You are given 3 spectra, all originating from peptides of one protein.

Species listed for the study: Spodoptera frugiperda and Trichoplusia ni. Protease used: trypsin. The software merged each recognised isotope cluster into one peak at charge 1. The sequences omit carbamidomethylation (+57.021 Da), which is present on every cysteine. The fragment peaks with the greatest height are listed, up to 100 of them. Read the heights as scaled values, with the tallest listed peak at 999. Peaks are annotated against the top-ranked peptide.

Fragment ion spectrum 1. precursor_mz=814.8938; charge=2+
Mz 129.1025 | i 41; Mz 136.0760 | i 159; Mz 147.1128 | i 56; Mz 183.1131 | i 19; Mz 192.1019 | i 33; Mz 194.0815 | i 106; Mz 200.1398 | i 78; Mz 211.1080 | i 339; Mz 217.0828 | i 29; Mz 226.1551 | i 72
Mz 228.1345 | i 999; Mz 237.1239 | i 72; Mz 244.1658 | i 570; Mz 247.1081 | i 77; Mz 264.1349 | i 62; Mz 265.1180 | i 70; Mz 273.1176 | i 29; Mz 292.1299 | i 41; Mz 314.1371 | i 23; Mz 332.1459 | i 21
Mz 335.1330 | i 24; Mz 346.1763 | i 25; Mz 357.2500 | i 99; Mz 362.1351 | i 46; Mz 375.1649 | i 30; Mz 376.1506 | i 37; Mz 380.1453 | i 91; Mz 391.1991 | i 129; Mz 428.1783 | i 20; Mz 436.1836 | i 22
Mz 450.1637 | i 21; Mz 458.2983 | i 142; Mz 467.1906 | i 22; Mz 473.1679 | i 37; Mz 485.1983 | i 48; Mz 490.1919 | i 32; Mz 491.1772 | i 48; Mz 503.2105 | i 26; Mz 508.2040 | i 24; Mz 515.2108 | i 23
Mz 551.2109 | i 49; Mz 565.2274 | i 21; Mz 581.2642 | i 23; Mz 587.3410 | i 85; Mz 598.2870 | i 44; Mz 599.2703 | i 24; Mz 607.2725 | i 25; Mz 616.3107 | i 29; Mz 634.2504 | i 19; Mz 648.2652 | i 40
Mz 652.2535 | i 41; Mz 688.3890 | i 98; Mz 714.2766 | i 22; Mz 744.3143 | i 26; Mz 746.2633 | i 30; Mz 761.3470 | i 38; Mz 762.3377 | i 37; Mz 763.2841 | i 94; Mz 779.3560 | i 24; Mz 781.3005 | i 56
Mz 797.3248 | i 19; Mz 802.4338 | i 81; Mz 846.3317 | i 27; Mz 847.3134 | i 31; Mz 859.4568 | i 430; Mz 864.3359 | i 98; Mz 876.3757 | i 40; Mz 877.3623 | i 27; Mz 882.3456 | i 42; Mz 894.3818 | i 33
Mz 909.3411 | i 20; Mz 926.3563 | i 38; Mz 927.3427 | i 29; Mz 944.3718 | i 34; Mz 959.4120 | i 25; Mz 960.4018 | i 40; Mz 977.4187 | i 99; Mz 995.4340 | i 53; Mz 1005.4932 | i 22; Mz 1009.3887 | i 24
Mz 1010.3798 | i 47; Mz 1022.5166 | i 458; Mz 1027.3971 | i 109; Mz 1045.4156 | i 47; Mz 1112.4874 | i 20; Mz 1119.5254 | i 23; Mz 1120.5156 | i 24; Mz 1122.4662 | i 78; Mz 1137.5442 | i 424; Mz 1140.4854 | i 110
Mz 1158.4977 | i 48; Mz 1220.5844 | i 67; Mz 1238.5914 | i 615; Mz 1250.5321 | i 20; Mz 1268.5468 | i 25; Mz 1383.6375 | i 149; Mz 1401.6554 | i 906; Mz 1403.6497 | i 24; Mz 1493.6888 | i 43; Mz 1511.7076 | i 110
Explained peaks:
y1-H2O 129.10
immonium Y 136.08
y1 147.11
a2 200.14
b2-NH3 211.11
internal-TD 217.08
y2-H2O 226.16
b2 228.13
internal-YT-CO 237.12
y2 244.17
internal-YT-H2O 247.11
internal-QY-CO 264.13
internal-YT 265.12
internal-GNT 273.12
internal-QY 292.13
internal-TET-H2O 314.14
internal-TET 332.15
internal-YGN 335.13
y3 357.25
internal-YTD-H2O 362.14
internal-YTD 380.15
b3 391.20
internal-YGNT 436.18
internal-DYGN 450.16
y4 458.30
internal-QYTD 508.20
y5 587.34
b5 607.27
y6 688.39
y7 802.43
y8 859.46
y9-NH3 1005.49
y9 1022.52
y10-H2O 1119.53
y10-NH3 1120.52
y10 1137.54
y11-H2O 1220.58
y11 1238.59
y12-H2O 1383.64
y12 1401.66
y13-H2O 1511.71
Proposed sequence: VQYTDYGNTETLPK
How sure: 0.99

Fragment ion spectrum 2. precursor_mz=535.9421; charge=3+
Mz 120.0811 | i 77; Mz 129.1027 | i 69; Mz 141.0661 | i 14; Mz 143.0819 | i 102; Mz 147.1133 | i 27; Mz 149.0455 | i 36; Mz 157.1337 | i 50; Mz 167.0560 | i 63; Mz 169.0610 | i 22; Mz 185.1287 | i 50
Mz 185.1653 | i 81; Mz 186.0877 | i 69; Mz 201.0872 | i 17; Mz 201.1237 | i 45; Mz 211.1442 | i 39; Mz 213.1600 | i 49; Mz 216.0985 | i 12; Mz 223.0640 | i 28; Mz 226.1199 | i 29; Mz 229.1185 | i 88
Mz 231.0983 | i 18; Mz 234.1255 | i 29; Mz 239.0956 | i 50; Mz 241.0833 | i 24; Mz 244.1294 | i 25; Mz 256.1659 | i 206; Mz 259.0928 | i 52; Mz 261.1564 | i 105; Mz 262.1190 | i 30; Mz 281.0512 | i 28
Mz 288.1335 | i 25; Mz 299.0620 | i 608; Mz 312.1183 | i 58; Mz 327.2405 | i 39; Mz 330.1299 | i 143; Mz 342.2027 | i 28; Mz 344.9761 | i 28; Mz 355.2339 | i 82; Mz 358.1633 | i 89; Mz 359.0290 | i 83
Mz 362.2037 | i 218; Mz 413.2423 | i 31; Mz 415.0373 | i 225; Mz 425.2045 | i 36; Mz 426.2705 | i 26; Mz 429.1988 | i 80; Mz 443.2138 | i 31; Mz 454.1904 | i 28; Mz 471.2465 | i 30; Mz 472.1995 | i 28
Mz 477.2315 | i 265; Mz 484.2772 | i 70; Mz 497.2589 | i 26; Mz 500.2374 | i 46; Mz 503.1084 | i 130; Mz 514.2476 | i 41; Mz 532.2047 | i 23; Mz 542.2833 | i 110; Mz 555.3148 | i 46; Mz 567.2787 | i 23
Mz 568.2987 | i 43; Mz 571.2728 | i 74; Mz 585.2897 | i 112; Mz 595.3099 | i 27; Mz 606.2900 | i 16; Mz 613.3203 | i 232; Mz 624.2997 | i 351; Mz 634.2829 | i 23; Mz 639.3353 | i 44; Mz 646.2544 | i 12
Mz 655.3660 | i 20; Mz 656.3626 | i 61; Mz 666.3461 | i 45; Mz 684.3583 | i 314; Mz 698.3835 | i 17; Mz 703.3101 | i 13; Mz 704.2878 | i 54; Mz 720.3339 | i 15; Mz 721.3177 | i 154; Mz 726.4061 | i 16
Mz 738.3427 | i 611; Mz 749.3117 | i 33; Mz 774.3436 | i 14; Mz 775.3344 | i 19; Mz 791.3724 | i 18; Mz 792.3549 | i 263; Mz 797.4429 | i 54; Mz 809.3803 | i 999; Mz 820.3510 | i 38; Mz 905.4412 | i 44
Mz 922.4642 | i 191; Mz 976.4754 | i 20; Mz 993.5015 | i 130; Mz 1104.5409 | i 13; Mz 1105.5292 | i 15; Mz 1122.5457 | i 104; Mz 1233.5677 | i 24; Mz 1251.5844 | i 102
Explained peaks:
immonium F 120.08
y1-H2O 129.10
b2 143.08
y1 147.11
internal-AL-CO 157.13
internal-AL 185.13
internal-LV-CO 185.17
internal-AN 186.09
internal-EA 201.09
internal-VE-CO 201.12
internal-LV 213.16
internal-TN 216.10
internal-VE 229.12
internal-EE-CO 231.10
internal-NF-CO 234.13
internal-EE-H2O 241.08
y2-NH3 244.13
b3 256.17
internal-EE 259.09
y2 261.16
internal-NF 262.12
internal-EEA-H2O 312.12
a4 327.24
internal-EEA 330.13
internal-LVE 342.20
b4 355.23
internal-VEE 358.16
y3 362.20
internal-ALVE 413.24
internal-VEEA 429.20
internal-EEAI 443.21
internal-LVEE 471.25
y4 477.23
b5 484.28
y9++ 497.26
b6-H2O 595.31
y5-H2O 606.29
b6 613.32
y5 624.30
a7 656.36
b7-H2O 666.35
b7 684.36
y6-H2O 720.33
y6-NH3 721.32
y6 738.34
y7-H2O 791.37
y7-NH3 792.35
b8 797.44
y7 809.38
y8-NH3 905.44
y8 922.46
y9-NH3 976.48
y9 993.50
y10-H2O 1104.54
y10 1122.55
y11-H2O 1233.57
y11 1251.58
Proposed sequence: AALVEEAIANFDTNK
How sure: 0.99

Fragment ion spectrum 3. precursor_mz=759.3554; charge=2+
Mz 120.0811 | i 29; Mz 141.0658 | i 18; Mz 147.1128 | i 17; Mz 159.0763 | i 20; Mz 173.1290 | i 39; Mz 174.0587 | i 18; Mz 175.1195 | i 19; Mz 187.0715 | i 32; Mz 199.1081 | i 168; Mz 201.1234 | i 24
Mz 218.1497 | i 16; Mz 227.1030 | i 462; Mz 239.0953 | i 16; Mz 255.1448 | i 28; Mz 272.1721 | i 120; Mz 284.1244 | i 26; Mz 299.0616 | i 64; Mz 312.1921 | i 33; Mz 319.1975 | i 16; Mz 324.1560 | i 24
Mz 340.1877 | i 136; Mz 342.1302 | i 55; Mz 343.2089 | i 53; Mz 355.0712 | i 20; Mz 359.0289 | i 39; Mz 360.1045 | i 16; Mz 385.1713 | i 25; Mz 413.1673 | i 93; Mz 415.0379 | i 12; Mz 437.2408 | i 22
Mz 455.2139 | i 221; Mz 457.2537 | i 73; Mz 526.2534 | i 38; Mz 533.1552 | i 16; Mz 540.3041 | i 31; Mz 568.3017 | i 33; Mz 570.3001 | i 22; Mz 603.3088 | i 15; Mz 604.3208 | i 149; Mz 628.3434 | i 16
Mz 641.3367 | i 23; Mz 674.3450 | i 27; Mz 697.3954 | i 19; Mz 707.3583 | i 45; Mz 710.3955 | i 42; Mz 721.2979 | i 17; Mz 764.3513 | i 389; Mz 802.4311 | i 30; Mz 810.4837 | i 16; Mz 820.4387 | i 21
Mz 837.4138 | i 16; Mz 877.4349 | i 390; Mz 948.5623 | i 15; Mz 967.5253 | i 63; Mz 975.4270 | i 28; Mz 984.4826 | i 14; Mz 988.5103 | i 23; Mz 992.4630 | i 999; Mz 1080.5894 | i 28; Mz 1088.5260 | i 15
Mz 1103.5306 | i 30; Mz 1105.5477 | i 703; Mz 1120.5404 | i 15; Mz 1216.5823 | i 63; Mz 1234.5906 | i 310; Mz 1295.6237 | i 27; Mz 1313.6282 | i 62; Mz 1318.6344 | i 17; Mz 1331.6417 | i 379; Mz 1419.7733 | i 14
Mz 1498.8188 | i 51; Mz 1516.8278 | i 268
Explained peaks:
immonium F 120.08
a2 159.08
y1 175.12
b2 187.07
internal-PE-CO 199.11
internal-PE 227.10
y2-NH3 255.14
y2 272.17
b3 284.12
internal-PEI 340.19
internal-DPE 342.13
y3 343.21
a4 385.17
b4 413.17
internal-DPEI 455.21
y4 457.25
b5 526.25
internal-PEIDL 568.30
y5 604.32
y6 764.35
y7 877.43
y8 992.46
y9-NH3 1088.53
y9 1105.55
y10-H2O 1216.58
y10 1234.59
y11-H2O 1313.63
y11 1331.64
Proposed sequence: ADPEIDLCFNAPR
How sure: 0.99

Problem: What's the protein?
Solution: Maternal protein tudor-like isoform X1 (LOC113498000, A0A7E5VZE7, Trichoplusia ni).